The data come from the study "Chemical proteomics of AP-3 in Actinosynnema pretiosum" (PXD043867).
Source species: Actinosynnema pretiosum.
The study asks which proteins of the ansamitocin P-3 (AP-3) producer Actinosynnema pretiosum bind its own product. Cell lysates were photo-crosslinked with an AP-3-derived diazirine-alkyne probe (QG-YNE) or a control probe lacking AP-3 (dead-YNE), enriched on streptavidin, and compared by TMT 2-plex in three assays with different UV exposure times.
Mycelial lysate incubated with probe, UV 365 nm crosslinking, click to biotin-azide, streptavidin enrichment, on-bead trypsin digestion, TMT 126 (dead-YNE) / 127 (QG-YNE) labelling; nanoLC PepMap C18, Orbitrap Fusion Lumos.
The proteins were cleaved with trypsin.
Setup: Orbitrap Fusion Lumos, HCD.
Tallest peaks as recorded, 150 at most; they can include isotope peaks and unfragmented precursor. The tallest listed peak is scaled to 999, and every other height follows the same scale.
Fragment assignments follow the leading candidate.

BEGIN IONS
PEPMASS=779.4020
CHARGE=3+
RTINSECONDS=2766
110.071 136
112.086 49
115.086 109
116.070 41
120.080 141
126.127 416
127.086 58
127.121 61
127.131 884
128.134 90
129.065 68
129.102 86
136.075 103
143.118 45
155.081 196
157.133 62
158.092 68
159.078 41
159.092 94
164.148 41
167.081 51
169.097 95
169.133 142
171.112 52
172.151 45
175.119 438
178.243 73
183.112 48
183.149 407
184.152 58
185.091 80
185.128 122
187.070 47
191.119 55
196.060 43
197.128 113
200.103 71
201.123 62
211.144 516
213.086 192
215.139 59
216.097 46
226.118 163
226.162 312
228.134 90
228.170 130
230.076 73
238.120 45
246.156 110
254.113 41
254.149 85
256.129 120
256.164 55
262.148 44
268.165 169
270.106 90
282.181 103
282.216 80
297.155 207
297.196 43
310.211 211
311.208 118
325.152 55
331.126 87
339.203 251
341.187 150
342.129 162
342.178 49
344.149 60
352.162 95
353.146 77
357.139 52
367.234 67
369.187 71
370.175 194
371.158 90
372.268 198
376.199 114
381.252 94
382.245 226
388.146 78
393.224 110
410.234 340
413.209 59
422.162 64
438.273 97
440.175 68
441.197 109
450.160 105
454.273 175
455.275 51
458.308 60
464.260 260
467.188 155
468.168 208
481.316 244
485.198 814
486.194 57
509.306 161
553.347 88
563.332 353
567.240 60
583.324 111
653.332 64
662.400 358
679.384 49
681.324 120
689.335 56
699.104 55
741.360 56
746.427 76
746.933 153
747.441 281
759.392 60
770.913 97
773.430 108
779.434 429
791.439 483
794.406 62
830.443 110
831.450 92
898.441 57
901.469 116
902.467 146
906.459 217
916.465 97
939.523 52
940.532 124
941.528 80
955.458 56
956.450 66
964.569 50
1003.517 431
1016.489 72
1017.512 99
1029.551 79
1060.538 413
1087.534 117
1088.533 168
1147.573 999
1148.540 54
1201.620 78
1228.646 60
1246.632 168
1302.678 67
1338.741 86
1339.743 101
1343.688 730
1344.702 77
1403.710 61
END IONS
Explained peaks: 175.119 [y1], 246.156 [y2], 393.224 [y3], 464.260 [y4], 563.332 [y5], 662.400 [y6], 791.439 [y7], 906.459 [y8], 1003.517 [y9], 1060.538 [y10], 1147.573 [y11], 1246.632 [y12], 1343.688 [y13], 129.065 [b2], 200.103 [b3], 297.155 [b4], 410.234 [b5], 509.306 [b6], 158.092 [y1-NH3], 376.199 [y3-NH3], 773.430 [y7-H2O], 955.458 [y19-NH3²⁺], 746.427 [b9-H2O], 382.245 [a5], 226.118 [GAP internal], 238.120 [PGT-H2O internal], 254.149 [VPG internal], 256.129 [PGT internal], 270.106 [GPD internal], 282.181 [APL internal], 310.211 [PLV internal], 331.126 [TND internal], 339.203 [GAPL internal], 342.129 [PDE internal], 357.139 [SGPD internal], 367.234 [LVPG internal], 388.146 [GTND internal], 441.197 [PDEV internal], 485.198 [PGTND internal], 112.086 [R-NH3 immonium], 120.080 [F immonium], 1344.702 [y13 isotope]
Sequence: AGAPLVPGTNDPVSGPDEVVAFAR
ID confidence: near certain, 99%
Mods: none | Elemental formula: C103H162N28O34 | Monoisotopic mass: 2335.1808 Da | Error: +1.4 ppm | Bonds covered: 18 of 23 | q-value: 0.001 | From protein: Biotin-dependent acyl-coenzyme A carboxylase alpha3 subunit (KCV87_23990, A0AA45L456) | Order not shown by the fragments: A1-G2, P7-D11